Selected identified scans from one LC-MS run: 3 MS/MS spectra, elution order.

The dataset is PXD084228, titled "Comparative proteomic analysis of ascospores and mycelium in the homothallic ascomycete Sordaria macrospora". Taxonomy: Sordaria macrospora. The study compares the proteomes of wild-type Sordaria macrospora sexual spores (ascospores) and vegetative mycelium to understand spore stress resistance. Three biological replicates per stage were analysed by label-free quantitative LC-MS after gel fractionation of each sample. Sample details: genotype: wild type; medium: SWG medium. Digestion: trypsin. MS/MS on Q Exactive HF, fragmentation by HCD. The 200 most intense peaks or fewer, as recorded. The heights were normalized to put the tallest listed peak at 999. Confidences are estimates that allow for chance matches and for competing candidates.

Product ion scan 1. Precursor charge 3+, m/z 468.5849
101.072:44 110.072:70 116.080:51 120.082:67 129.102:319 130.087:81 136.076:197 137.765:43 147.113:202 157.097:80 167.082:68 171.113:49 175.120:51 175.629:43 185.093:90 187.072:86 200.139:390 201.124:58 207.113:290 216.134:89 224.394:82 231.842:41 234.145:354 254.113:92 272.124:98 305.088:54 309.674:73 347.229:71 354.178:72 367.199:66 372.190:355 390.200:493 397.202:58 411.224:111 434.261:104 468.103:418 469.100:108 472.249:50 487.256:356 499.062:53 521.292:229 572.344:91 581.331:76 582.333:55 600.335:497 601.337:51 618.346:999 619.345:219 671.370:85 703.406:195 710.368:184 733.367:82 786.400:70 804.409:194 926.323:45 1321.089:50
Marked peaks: 147.113 [y1], 234.145 [y2], 347.229 [y3], 434.261 [y4], 521.292 [y5], 618.346 [y6], 309.674 [y6++], 733.367 [y7], 804.409 [y8], 216.134 [b2], 390.200 [b4], 487.256 [b5], 600.335 [b6], 671.370 [b7], 786.400 [b8], 129.102 [y1-H2O], 130.087 [y1-NH3], 372.190 [b4-H2O], 572.344 [a6], 157.097 [int SP-CO], 167.082 [int SP-H2O], 185.093 [int SP], 187.072 [int AD], 201.124 [int SL], 254.113 [int SSP-H2O], 272.124 [int SSP], 601.337 [b6 iso1], 619.345 [y6 iso1]
Peptide matches: {"KSSSPLADPSSLSK": "99%"}
Theoretical neutral mass: 1402.7304 Da; Stretches of unproven order: K1-S2

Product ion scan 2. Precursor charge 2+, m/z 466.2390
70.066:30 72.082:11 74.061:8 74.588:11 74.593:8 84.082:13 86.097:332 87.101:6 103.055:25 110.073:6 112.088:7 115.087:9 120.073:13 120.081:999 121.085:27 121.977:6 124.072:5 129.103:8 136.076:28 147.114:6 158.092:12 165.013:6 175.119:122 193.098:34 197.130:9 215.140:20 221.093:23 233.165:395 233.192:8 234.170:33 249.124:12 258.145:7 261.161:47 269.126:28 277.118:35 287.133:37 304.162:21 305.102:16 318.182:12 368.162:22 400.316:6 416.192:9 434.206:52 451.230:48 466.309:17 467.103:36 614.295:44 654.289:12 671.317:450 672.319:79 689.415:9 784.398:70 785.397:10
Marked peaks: 175.119 [y1], 304.162 [y2], 451.230 [y3], 614.295 [y4], 671.317 [y5], 784.398 [y6], 261.161 [b2], 318.182 [b3], 158.092 [y1-NH3], 287.133 [y2-NH3], 434.206 [y3-NH3], 654.289 [y5-NH3], 233.165 [a2], 193.098 [int GY-CO], 221.093 [int GY], 249.124 [int FE-CO], 277.118 [int FE], 368.162 [int GYF], 86.097 [imm. L/I], 112.088 [imm. R-NH3], 120.081 [imm. F], 136.076 [imm. Y], 87.101 [imm. L/I iso1], 121.085 [imm. F iso1], 234.170 [a2 iso1], 672.319 [y5 iso1], 785.397 [y6 iso1]
Peptide matches: {"FLGYFER": "99%"}
Theoretical neutral mass: 930.4600 Da; Stretches of unproven order: none

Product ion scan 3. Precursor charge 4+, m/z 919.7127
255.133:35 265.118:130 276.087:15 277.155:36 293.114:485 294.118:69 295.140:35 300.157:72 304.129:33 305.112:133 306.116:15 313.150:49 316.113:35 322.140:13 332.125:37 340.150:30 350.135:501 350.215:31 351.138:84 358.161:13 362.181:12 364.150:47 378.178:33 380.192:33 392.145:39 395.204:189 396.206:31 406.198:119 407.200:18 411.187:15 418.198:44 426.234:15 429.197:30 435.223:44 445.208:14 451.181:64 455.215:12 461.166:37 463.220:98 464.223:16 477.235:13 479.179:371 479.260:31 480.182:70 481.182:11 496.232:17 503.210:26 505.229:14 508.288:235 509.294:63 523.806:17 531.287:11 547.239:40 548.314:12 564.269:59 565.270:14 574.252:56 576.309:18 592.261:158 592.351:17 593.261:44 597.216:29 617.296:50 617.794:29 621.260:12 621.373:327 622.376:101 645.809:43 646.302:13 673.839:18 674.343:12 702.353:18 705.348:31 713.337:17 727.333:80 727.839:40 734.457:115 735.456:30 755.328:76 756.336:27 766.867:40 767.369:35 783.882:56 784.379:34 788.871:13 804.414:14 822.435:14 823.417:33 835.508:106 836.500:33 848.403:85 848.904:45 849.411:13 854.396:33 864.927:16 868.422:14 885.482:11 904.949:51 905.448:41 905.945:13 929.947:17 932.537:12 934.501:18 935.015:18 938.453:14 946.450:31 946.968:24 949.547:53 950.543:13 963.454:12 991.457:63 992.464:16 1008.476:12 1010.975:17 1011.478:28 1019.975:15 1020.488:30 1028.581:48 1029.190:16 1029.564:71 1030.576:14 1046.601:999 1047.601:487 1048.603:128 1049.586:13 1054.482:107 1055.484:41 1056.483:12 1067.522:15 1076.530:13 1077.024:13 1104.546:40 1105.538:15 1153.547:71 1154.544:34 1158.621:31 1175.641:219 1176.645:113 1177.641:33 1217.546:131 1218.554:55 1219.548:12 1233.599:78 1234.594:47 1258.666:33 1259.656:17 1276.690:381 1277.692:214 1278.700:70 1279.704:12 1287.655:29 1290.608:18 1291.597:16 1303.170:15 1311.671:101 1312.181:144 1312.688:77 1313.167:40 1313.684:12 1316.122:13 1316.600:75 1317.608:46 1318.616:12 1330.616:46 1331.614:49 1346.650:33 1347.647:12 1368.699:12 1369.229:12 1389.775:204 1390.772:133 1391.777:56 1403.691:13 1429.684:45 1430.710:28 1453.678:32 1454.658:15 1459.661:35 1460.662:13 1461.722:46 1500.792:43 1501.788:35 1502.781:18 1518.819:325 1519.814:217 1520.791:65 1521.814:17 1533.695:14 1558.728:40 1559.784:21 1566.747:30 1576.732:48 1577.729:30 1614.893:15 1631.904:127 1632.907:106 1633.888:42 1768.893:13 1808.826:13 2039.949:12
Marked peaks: 395.204 [y3], 508.288 [y4], 621.373 [y5], 734.457 [y6], 835.508 [y7], 949.547 [y8], 1046.601 [y9], 523.806 [y9++], 1175.641 [y10], 1276.690 [y11], 1389.775 [y12], 1518.819 [y13], 1631.904 [y14], 1311.671 [y23++], 350.135 [b3], 479.179 [b4], 592.261 [b5], 755.328 [b6], 1054.482 [b9], 378.178 [y3-NH3], 1028.581 [y9-H2O], 1029.564 [y9-NH3], 1158.621 [y10-NH3], 1303.170 [y23-NH3++], 332.125 [b3-H2O], 461.166 [b4-H2O], 574.252 [b5-H2O], 322.140 [a3], 451.181 [a4], 564.269 [a5], 727.333 [a6], 265.118 [int YE-CO], 277.155 [int LY], 293.114 [int YE], 295.140 [int PNT-H2O], 300.157 [int GEL], 313.150 [int PNT], 362.181 [int HIE-H2O], 364.150 [int AYE], 380.192 [int HIE], 406.198 [int YEL], 426.234 [int PNTL], 463.220 [int ELYG], 477.235 [int AYEL], 479.260 [int VHIE], 294.118 [int YE iso1], 351.138 [b3 iso1], 396.206 [y3 iso1], 407.200 [int YEL iso1], 464.223 [int ELYG iso1], 480.182 [b4 iso1], 481.182 [b4 iso2], 509.294 [y4 iso1], 565.270 [a5 iso1], 593.261 [b5 iso1], 622.376 [y5 iso1], 735.456 [y6 iso1], 756.336 [b6 iso1], 950.543 [y8 iso1], 1030.576 [y9-NH3 iso1], 1047.601 [y9 iso1], 1048.603 [y9 iso2], 1055.484 [b9 iso1], 1056.483 [b9 iso2], 1176.645 [y10 iso1], 1177.641 [y10 iso2], 1277.692 [y11 iso1], 1278.700 [y11 iso2], 1279.704 [y11 iso3], 1312.181 [y23++ iso1], 1312.688 [y23++ iso2], 1390.772 [y12 iso1], 1391.777 [y12 iso2], 1519.814 [y13 iso1], 1632.907 [y14 iso1]
Peptide matches: {"DAYELYGELPGAEREDVHIELTEPNTLLIYGR": "99%"}
Theoretical neutral mass: 3674.8104 Da; Stretches of unproven order: D1-Y3, G7-L9, P10-H18, Y30-R32